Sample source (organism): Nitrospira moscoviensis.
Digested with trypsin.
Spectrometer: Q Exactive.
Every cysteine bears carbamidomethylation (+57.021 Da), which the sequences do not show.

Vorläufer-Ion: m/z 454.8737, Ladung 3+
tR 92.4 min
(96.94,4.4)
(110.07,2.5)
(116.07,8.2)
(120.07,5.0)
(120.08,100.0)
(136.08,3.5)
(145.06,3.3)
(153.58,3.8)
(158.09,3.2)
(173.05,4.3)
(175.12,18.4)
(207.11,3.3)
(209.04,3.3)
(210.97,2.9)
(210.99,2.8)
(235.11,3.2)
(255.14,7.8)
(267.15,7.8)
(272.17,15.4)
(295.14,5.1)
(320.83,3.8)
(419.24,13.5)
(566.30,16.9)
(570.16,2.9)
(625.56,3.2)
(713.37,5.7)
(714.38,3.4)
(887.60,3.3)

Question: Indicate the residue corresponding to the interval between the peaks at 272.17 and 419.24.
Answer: They sit 147.07 apart, and that matches phenylalanine (F) (residue mass 147.07).

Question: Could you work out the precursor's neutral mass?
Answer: It is 1361.599 Da, since (m/z − 1.00728) × 3 gives that value.

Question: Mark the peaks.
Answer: 175.12 [y(1)], 272.17 [y(2)], 419.24 [y(3)], 566.30 [y(4)], 713.37 [y(5)], 173.05 [b(2)], 158.09 [y(1)-NH3], 255.14 [y(2)-NH3], 145.06 [a(2)], 207.11 [SF-CO internal], 235.11 [SF internal], 267.15 [FF-CO internal], 295.14 [FF internal], 120.08 [imm. F]

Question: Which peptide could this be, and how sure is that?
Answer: DGSFDGAFFFPR (99%)